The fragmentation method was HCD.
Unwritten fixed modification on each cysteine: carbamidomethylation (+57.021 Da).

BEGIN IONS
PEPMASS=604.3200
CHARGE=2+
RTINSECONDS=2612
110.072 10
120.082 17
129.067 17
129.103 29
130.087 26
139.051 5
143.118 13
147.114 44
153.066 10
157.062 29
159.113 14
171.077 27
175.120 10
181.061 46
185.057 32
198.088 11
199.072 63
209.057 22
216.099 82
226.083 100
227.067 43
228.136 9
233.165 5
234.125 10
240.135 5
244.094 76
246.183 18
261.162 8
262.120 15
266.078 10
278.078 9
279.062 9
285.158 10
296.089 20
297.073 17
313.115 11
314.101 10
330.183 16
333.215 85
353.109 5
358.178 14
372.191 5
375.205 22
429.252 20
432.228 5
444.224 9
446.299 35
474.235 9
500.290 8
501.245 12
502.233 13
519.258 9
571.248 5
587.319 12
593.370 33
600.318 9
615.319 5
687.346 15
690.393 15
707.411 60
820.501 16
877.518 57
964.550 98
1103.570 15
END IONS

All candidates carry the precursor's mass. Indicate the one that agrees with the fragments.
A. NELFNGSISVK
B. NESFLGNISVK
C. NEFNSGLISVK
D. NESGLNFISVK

D, that is, NESGLNFISVK. For the b and y ions, the match counts are 6 for A, 7 for B, 6 for C and 10 for D.

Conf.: high, 99%
Explained peaks: 120.082 = immonium F, 129.103 = y(1)-H2O, 130.087 = y(1)-NH3, 147.114 = y(1), 216.099 = a(2), 226.083 = b(2)-H2O, 227.067 = b(2)-NH3, 228.136 = int(LN), 233.165 = int(FI-CO), 234.125 = int(NF-CO), 244.094 = b(2), 246.183 = y(2), 261.162 = int(FI), 262.120 = int(NF), 285.158 = int(GLN), 313.115 = b(3)-H2O, 314.101 = b(3)-NH3, 333.215 = y(3), 372.191 = int(SGLN), 375.205 = int(LNF), 432.228 = int(GLNF), 446.299 = y(4), 593.370 = y(5), 707.411 = y(6), 820.501 = y(7), 877.518 = y(8), 964.550 = y(9)